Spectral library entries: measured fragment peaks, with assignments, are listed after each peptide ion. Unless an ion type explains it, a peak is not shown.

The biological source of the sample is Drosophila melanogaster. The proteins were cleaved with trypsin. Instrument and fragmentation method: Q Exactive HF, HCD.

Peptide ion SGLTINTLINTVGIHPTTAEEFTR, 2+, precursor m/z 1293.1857
[329.18, 7] [internal-TIN];[341.18, 16] [b4-H2O];[359.19, 9] [b4];[423.24, 6] [y3];[454.26, 12] [b5-H2O];[472.28, 6] [b5];[552.28, 10] [y4];[568.31, 5] [b6-H2O];[669.36, 13] [b7-H2O];[687.37, 9] [b7];
[752.36, 6] [y6];[782.44, 15] [b8-H2O];[783.44, 13] [b8-NH3];[800.45, 9] [b8];[853.41, 5] [y7];[895.53, 7] [b9-H2O];[896.51, 9] [b9-NH3];[913.54, 5] [b9];[914.53, 5] [b9 isotope];[954.46, 4] [y8];
[1051.51, 100] [y9];[1110.61, 5] [b11-H2O];[1188.57, 64] [y10];[1267.70, 5] [b13-NH3];[1284.69, 33] [parent-NH3++];[1301.65, 10] [y11];[1358.67, 56] [y12];[1457.74, 24] [y13];[1534.87, 15] [b15];[1558.79, 14] [y14];
[1559.79, 18] [y14 isotope];[1655.81, 9] [y15-NH3];[1672.84, 42] [y15];[1673.83, 65] [y15 isotope];[1768.89, 5] [y16-NH3];[1785.93, 29] [y16];[2114.07, 11] [y19];[2115.08, 21] [y19 isotope]
Match probability: 0.99

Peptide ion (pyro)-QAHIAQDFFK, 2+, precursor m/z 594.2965
[84.04, 4] [a1];[84.08, 15] [imm. K-NH3];[86.10, 11] [imm. L/I];[110.07, 24] [imm. H];[120.08, 52] [imm. F];[129.10, 20] [y1-H2O];[130.09, 17] [y1-NH3];[147.11, 27] [y1];[263.10, 4] [internal-DF];[292.14, 23] [a3];
[294.18, 22] [y2];[315.13, 10] [internal-AQD];[320.14, 100] [b3];[405.23, 34] [a4];[433.22, 28] [b4];[441.25, 16] [y3];[503.26, 11] [y8++];[504.26, 20] [b5];[556.28, 10] [y4];[632.31, 8] [b6];
[684.33, 8] [y5];[747.34, 43] [b7];[755.37, 63] [y6];[868.46, 28] [y7];[894.41, 18] [b8];[1041.48, 4] [b9]
Match probability: 0.99